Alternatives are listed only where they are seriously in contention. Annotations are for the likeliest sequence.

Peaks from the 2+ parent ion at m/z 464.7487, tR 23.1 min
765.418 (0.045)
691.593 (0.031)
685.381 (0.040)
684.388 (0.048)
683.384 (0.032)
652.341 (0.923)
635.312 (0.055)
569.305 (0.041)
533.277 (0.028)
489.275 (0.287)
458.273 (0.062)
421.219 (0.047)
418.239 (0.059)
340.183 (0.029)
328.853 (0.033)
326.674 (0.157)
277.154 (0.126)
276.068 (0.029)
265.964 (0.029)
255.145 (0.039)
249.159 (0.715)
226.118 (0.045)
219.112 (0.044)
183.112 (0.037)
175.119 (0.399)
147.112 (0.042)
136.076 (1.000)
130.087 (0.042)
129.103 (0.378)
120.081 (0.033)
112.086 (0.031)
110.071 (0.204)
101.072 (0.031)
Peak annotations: 175.119 y1 +R, 418.239 y3 +KD, 489.275 y4 +A, 652.341 y5 +Y, 326.674 y5^2, 765.418 y6 +I, 277.154 b2 +YI, 635.312 y5-17, 249.159 a2, 112.086 imm R-17, 136.076 imm Y
Sequence: YIYAKDR
Probability: 0.98
Next best: none in contention
Chemical formula: C43H65N11O12
Theoretical neutral mass: 927.4814 Da
Precursor error: +1.5 ppm
Explained intensity: 74%

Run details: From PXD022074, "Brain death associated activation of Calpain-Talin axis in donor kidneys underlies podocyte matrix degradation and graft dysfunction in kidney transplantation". Species: Homo sapiens. The sample: run type: fraction series; material: kidney cortex biopsy, pooled; fraction: gel slice 07. The peptides result from digestion with trypsin. Measurements were performed with Q Exactive HF as the instrument.